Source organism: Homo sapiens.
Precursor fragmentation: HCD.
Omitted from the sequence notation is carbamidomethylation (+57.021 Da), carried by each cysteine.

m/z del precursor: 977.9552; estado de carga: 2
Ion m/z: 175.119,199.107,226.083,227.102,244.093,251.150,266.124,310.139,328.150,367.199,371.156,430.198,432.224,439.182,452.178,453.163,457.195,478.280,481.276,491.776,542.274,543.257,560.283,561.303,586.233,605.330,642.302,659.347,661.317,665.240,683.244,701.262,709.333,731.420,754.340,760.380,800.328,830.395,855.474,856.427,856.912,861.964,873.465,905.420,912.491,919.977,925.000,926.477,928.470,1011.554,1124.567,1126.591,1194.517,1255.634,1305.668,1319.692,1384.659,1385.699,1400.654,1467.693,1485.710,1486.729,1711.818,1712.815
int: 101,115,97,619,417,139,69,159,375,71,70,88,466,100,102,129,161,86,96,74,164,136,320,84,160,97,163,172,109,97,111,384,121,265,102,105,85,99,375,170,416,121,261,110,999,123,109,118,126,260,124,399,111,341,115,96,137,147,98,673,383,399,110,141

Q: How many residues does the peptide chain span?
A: Length: 17 residues.

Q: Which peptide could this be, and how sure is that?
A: ENPETEEDVGPVVQHIY (0.99)

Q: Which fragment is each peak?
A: 432.22 is y3, 560.28 is y4, 659.35 is y5, 855.47 is y7, 912.49 is y8, 1011.55 is y9, 1126.59 is y10, 1255.63 is y11, 1384.66 is y12, 1485.71 is y13, 1711.82 is y15, 244.09 is b2, 542.27 is y4-H2O, 543.26 is y4-NH3, 1467.69 is y13-H2O, 226.08 is b2-H2O, 452.18 is b4-H2O, 453.16 is b4-NH3, 683.24 is b6-NH3, 199.11 is int. PE-CO, 227.10 is int. PE, 251.15 is int. HI, 266.12 is int. QH, 310.14 is int. PET-H2O, 328.15 is int. PET, 457.20 is int. PETE, 478.28 is int. VQHI, 586.23 is int. PETEE, 701.26 is int. PETEED, 1712.82 is y15 M+1

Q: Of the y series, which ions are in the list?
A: y3, y4, y5, y7, y8, y9, y10, y11, y12, y13 and y15.

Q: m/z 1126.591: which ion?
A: The peak at m/z 1126.591 is the ion y10, which here means the last 10 residues (DVGPVVQHIY), charge 1+.